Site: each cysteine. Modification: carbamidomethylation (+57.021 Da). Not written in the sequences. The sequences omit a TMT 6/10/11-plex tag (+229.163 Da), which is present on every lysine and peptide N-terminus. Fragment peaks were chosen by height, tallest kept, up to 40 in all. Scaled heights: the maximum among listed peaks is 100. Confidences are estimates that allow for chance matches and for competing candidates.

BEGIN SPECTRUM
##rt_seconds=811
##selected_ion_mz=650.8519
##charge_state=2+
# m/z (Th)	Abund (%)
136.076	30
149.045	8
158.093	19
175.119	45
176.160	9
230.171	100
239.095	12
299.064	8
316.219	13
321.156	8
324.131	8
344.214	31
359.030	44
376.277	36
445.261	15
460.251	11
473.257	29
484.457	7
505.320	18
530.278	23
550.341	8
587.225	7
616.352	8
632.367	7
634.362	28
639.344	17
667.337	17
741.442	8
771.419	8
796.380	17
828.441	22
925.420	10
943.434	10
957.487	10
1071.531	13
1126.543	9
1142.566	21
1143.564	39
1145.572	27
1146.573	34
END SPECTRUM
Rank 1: NEGHEEK
Assignment confidence: 0.99
Alternative assignments: n/a
Elemental formula: C49[13C]8H91N13[15N]2O19
Theoretical neutral mass: 1299.6825 Da
Precursor error: +5.2 ppm
Explained intensity: 51%
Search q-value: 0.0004
From protein: Microtubule-associated protein 6 (Map6, Q7TSJ2)
Organism: Mus musculus
Annotated peaks: intact tag (230.171), a(1) (316.219), int. EGH (324.131), b(1) (344.214), y(1) (376.277), a(2) (445.261), b(2) (473.257), y(2) (505.320), b(3) (530.278), y(3)-H2O (616.352), y(3) (634.362), a(4) (639.344), b(4) (667.337), y(4) (771.419), b(5) (796.380), y(5) (828.441), b(6) (925.420), y(6) (957.487)

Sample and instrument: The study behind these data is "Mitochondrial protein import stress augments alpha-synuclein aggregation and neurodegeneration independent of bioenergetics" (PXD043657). The sample was taken from Mus musculus. Conditions of this sample: material: spinal cord, Triton X-100 insoluble fraction; extract: 0.5% Triton X-100 insoluble fraction. Proteins were cut into peptides with trypsin. Instrument for these spectra: Orbitrap Fusion Lumos.